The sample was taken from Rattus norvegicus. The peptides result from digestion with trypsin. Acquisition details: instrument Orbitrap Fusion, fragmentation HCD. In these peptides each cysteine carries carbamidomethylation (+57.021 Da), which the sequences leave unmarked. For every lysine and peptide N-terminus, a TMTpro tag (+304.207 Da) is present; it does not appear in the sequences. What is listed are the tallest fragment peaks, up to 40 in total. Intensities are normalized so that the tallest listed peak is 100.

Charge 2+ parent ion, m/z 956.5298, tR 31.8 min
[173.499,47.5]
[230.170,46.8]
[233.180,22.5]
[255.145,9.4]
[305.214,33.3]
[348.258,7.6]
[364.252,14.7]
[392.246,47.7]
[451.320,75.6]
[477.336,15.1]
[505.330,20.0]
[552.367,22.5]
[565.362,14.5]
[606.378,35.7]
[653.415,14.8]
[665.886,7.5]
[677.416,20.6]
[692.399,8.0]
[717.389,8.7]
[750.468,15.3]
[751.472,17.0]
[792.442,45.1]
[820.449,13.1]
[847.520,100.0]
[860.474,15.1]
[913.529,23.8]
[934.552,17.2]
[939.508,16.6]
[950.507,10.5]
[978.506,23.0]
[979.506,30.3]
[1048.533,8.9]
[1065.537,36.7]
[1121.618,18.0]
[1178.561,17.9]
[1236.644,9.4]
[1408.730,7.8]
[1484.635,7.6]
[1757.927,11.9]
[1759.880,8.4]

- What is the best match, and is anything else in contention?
  SITADGESPPTTK
Assignment confidence: 0.99
Other candidates: n/a

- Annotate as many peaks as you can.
  847.520 is y5; 451.320 is y1; 392.246 is b1; 792.442 is b5; 1065.537 is b8; 606.378 is b3; 305.214 is whole tag; 978.506 is b7; 552.367 is y2; 677.416 is b4; 505.330 is b2; 934.552 is y6; 750.468 is y4; 477.336 is a2; 653.415 is y3; 364.252 is a1; 950.507 is a7

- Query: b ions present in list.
  b1, b2, b3, b4, b5, b7 and b8.